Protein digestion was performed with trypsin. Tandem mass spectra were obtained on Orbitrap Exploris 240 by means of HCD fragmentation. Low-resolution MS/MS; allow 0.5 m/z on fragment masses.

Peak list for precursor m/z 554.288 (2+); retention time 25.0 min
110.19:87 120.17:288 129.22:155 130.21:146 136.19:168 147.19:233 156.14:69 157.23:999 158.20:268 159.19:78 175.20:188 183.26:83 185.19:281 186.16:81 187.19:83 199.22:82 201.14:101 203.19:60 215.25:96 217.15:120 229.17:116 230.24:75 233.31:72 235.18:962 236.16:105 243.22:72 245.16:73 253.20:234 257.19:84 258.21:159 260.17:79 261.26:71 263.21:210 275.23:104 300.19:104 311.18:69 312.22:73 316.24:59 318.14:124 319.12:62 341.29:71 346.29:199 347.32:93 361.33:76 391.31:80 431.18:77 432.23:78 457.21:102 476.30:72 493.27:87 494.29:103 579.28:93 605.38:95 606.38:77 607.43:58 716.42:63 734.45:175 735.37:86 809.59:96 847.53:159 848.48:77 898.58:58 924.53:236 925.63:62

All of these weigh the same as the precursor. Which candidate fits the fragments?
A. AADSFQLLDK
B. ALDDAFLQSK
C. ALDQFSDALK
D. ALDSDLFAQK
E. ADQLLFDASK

D = ALDSDLFAQK.

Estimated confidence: 99%
Interpreted peaks: Imm-F at 120.17, y1+ at 147.19, a2+ at 157.23, b2+ at 185.19, y2-H2O+ at 257.19, y2-NH3+ at 258.21, y2+ at 275.23, b3+ at 300.19, y3+ at 346.29, y6++ at 361.33, y4-NH3+ at 476.30, y4+ at 493.27, a7+ at 734.45